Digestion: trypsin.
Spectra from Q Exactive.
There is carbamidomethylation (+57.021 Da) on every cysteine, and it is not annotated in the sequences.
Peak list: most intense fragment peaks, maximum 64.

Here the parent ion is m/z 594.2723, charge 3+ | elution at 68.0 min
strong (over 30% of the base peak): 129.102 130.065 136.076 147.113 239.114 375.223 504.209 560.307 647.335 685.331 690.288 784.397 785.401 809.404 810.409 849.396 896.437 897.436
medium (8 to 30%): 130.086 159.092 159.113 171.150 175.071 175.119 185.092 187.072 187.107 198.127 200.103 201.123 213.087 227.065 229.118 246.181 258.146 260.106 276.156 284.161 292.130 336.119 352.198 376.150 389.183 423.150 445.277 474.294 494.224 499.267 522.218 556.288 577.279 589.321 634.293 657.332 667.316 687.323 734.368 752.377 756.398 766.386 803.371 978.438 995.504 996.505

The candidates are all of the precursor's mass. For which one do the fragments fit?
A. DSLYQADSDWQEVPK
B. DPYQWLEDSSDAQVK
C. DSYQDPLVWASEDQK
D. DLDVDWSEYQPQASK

Choice B (DPYQWLEDSSDAQVK). Per candidate, the matched b and y ions number 1 for A, 13 for B, 1 for C and 2 for D.

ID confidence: 99%
Annotated peaks: y1-H2O (129.10), y1-NH3 (130.09), imm(Y) (136.08), y1 (147.11), imm(W) (159.09), a2 (185.09), b2 (213.09), y2 (246.18), b3 (376.15), int. PYQ (389.18), y4 (445.28), b4 (504.21), y5 (560.31), y6 (647.34), b5 (690.29), y7 (734.37), b6 (803.37), y8 (849.40), y9 (978.44)
Probable co-eluting peptide: HTIFGEVVSGYDVVEK (3+), giving b2 (239.11), y2 (276.16), b3 (352.20), y3 (375.22), y4 (474.29), b4 (499.27), b5 (556.29), y5 (589.32), b6 (685.33), y6 (752.38), b7 (784.40), y7 (809.40), y8 (896.44), y9 (995.50)